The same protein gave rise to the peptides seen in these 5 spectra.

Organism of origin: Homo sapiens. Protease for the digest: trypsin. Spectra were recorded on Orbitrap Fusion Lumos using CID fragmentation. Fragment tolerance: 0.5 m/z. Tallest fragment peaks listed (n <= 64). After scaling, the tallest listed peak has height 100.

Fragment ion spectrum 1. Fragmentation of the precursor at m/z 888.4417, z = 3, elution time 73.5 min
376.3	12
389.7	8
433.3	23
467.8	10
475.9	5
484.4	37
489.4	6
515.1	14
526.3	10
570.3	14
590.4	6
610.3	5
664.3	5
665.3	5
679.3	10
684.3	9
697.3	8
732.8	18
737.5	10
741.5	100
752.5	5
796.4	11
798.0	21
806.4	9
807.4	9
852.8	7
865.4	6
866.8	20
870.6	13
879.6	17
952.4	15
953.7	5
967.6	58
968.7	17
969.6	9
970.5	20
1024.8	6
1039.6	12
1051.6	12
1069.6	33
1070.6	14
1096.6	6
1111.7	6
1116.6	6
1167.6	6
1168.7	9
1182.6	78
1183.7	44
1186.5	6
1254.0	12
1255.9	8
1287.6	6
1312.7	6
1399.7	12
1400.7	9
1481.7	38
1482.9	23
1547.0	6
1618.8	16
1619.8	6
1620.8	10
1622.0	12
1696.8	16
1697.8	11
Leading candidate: (+229.16)-GC(+57.02)YSVSSVLPGC(+57.02)AEPWNHGK(+229.16)
Chance of being right: 99%
Marked peaks: 376.3: y1 | 433.3: y2 | 570.3: y3 | 870.6: y5 | 967.6: y6 | 484.4: y6^2 | 1096.6: y7 | 1167.6: y8 | 664.3: y9^2 | 1481.7: y11 | 741.5: y11^2 | 798.0: y12^2 | 610.3: b3 | 697.3: b4 | 796.4: b5 | 970.5: b7 | 1069.6: b8 | 1182.6: b9 | 1696.8: b14 | 679.3: b4-18 | 865.4: b6-18 | 952.4: b7-18 | 1051.6: b8-18 | 968.7: y6 13C | 1070.6: b8 13C | 1183.7: b9 13C | 1482.9: y11 13C | 1697.8: b14 13C

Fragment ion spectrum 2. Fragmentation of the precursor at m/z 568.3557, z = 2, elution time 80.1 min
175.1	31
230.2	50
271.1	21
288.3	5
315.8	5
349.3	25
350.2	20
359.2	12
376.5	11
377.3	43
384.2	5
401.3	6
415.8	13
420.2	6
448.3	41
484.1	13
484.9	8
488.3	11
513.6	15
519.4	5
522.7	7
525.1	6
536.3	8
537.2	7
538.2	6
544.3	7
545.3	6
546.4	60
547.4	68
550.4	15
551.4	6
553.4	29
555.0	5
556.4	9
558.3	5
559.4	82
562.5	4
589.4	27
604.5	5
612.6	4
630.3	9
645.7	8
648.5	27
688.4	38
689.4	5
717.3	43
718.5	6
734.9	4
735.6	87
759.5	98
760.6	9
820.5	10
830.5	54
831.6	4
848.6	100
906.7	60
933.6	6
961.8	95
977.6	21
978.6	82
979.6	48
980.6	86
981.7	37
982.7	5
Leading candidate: (+229.16)-FAVTSILR
Chance of being right: 99%
Marked peaks: 175.1: y1 | 288.3: y2 | 401.3: y3 | 488.3: y4 | 589.4: y5 | 688.4: y6 | 759.5: y7 | 377.3: b1 | 448.3: b2 | 547.4: b3 | 648.5: b4 | 735.6: b5 | 848.6: b6 | 271.1: y2-17 | 349.3: a1 | 420.2: a2 | 519.4: a3 | 933.6: a7 | 559.4: prec-18^2 | 689.4: y6 13C | 760.6: y7 13C

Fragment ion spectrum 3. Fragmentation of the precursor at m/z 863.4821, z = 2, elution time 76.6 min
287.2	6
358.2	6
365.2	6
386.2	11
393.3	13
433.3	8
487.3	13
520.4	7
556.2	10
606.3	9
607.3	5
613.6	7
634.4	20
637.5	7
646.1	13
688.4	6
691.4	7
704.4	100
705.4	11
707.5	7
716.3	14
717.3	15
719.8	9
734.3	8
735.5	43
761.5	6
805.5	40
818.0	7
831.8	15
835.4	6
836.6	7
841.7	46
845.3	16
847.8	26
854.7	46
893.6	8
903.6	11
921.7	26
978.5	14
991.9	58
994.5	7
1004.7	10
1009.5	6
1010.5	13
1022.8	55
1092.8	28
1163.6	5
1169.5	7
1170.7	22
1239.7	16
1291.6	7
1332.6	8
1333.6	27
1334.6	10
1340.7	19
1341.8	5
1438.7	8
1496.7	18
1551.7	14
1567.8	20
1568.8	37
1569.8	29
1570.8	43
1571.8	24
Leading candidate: (+229.16)-GVTFTWTPSSGK(+229.16)
Chance of being right: 99%
Marked peaks: 433.3: y2 | 520.4: y3 | 704.4: y5 | 805.5: y6 | 991.9: y7 | 1092.8: y8 | 1239.7: y9 | 1340.7: y10 | 287.2: b1 | 386.2: b2 | 487.3: b3 | 634.4: b4 | 735.5: b5 | 921.7: b6 | 1022.8: b7 | 717.3: b5-18 | 903.6: b6-18 | 1004.7: b7-18 | 1332.6: b11-18 | 606.3: a4 | 707.5: a5 | 893.6: a6 | 994.5: a7 | 854.7: prec-18^2 | 705.4: y5 13C | 1341.8: y10 13C

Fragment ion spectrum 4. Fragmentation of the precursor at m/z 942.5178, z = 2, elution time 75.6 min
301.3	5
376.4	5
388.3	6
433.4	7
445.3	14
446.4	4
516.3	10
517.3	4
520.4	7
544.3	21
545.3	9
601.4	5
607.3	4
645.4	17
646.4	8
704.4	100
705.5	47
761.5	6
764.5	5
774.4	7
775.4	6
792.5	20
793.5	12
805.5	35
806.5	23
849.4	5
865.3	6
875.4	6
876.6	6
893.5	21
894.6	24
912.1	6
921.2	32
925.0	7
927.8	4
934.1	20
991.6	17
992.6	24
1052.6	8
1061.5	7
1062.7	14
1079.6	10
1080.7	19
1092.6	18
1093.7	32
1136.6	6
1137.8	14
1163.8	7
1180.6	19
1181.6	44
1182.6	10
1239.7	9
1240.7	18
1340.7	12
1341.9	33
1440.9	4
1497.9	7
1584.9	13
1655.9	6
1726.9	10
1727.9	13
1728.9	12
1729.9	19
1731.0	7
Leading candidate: (+229.16)-ASGVTFTWTPSSGK(+229.16)
Chance of being right: 99%
Marked peaks: 376.4: y1 | 433.4: y2 | 520.4: y3 | 607.3: y4 | 704.4: y5 | 805.5: y6 | 991.6: y7 | 1092.6: y8 | 1239.7: y9 | 1340.7: y10 | 301.3: b1 | 388.3: b2 | 445.3: b3 | 544.3: b4 | 645.4: b5 | 792.5: b6 | 893.5: b7 | 1079.6: b8 | 1180.6: b9 | 774.4: b6-18 | 875.4: b7-18 | 1061.5: b8-18 | 516.3: a4 | 764.5: a6 | 446.4: b3 13C | 545.3: b4 13C | 646.4: b5 13C | 705.5: y5 13C | 793.5: b6 13C | 806.5: y6 13C

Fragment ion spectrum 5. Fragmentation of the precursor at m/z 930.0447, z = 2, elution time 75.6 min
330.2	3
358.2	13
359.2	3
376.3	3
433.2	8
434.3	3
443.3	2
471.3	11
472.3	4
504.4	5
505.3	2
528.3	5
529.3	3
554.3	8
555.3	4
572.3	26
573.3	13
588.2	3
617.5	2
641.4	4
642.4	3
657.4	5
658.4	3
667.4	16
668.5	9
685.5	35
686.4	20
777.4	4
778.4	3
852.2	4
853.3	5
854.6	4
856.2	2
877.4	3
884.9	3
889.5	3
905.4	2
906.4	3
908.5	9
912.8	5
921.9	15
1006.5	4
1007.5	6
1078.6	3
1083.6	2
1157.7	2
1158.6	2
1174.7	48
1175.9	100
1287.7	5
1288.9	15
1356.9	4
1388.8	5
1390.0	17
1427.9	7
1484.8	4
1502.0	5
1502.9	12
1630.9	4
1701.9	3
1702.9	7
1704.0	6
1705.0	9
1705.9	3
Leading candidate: (+229.16)-QLTLPATQC(+57.02)LAGK(+229.16)
Chance of being right: 99%
Marked peaks: 376.3: y1 | 433.2: y2 | 504.4: y3 | 617.5: y4 | 777.4: y5 | 1006.5: y7 | 1174.7: y9 | 1287.7: y10 | 1388.8: y11 | 1502.0: y12 | 358.2: b1 | 471.3: b2 | 572.3: b3 | 685.5: b4 | 1157.7: y9-17 | 1484.8: y12-17 | 554.3: b3-18 | 667.4: b4-18 | 330.2: a1 | 443.3: a2 | 657.4: a4 | 921.9: prec-17^2 | 434.3: y2 13C | 472.3: b2 13C | 573.3: b3 13C | 686.4: b4 13C | 1158.6: y9-17 13C

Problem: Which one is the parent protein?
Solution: Immunoglobulin heavy constant alpha 1 (IGHA1, P01876).

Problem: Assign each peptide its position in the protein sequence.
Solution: QLTLPATQCLAGK (69-81), ASGVTFTWTPSSGK (155-168), GVTFTWTPSSGK (157-168), GCYSVSSVLPGCAEPWNHGK (181-200), FAVTSILR (292-299).

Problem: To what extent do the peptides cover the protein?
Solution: Of the 398 residues in the protein, the peptides cover 55, or 14%.